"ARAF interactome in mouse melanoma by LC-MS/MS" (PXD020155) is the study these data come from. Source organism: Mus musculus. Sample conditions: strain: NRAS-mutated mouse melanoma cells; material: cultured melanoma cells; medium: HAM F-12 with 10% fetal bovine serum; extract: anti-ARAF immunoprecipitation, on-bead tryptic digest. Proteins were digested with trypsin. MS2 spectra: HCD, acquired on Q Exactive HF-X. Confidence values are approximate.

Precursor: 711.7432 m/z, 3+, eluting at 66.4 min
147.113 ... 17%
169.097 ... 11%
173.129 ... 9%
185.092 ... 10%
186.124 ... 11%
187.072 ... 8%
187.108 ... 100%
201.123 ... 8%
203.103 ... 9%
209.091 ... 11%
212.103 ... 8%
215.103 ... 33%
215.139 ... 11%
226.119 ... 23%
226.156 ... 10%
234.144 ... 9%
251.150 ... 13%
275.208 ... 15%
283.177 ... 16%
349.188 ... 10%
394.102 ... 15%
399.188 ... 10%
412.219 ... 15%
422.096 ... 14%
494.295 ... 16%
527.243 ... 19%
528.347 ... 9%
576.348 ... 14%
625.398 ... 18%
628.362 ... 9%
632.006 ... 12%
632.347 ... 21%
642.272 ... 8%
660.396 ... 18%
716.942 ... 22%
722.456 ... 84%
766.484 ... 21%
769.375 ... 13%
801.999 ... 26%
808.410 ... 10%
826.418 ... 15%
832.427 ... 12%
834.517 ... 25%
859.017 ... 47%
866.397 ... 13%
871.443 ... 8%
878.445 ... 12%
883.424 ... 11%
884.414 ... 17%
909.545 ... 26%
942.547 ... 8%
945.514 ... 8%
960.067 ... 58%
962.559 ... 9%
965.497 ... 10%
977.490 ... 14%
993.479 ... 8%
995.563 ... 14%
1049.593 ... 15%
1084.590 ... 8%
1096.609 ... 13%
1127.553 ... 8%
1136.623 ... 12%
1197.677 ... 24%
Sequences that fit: {"DVTTNAVLAWRAIPPPGVKK": "near certain"}
Modifications: none; Monoisotopic mass: 2132.2106 Da; Mass error: -1.3 ppm; Bond coverage: 12 of 19; From protein: BC005685 protein (BC005685, Q99J11); Position in protein: 206-225; Taxon: Mus musculus; Measured neutral mass: 2132.208 Da; Residues the ladder does not order: D1-V2, A9-I13, P16-V18
Peak labels:
  187.108 a2
  722.456 y7
  960.067 y18^2+
  859.017 y16^2+
  215.103 b2
  801.999 y15^2+
  909.545 y17^2+
  716.942 y13^2+
  766.484 y14^2+
  625.398 y6
  660.396 y12^2+
  147.113 y1
  275.208 y2
  576.348 internal PPPGVK
  399.188 b4-H2O
  349.188 internal PPPG
  185.092 internal TT-H2O
  528.347 y5
  173.129 internal VT-CO
  203.103 internal TT
  201.123 internal VT